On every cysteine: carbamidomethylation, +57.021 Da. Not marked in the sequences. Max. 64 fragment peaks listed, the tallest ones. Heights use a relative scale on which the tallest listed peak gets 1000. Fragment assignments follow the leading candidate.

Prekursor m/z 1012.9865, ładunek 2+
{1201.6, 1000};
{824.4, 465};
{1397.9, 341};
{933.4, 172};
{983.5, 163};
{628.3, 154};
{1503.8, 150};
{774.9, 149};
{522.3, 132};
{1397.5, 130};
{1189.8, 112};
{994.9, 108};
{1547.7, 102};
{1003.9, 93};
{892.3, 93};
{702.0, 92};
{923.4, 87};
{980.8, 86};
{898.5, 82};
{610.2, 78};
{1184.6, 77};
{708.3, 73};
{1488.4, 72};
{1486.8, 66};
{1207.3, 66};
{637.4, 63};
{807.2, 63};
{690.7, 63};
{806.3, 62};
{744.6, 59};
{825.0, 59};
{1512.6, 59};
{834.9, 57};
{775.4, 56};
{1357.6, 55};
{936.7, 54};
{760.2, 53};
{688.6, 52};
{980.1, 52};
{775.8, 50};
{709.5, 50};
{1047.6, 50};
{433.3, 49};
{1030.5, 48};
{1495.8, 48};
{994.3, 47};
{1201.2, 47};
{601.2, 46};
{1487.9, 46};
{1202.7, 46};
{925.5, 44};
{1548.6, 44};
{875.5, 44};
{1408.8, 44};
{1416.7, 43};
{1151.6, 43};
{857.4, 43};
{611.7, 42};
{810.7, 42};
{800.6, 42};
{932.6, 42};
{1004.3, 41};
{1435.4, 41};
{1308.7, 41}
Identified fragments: 522.3 (y4), 628.3 (b6), 708.3 (b7-NH3), 806.3 (b8-H2O), 824.4 (b8), 892.3 (y17++), 933.4 (y8), 1003.9 (parent-H2O++), 1030.5 (y9-NH3), 1047.6 (y9), 1184.6 (y11-NH3), 1189.8 (b12), 1201.6 (y11), 1202.7 (y11 iso1), 1357.6 (b14-NH3), 1397.9 (y13), 1486.8 (b15-NH3), 1487.9 (b15-NH3 iso1), 1495.8 (y14-NH3), 1503.8 (b15), 1512.6 (y14)
Interpretation: QLAEADPVPGNPNAEPMFK - 0.90
Mods: none
Elemental formula: C89H137N23O29S
Calculated monoisotopic mass: 2023.9673 Da
Precursor mass error: -4.4 ppm
Intensity explained: 55%
Protein: Cytochrome b5 heme-binding domain-containing protein (AB1Y20_023437, A0AB34JDZ4)
Position in protein: 552-570
Species: Prymnesium parvum
Order not fixed by the main ion series: Q1-L2, A3-A5, P7-V8, P9-G10, N13-E15, P16-K19

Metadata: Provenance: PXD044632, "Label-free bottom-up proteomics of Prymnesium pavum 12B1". Species of origin: Prymnesium parvum. The digesting enzyme was trypsin. Precursors were fragmented using CID; instrument: Orbitrap Fusion. Fragments were measured at unit resolution, so match them within 0.5 m/z.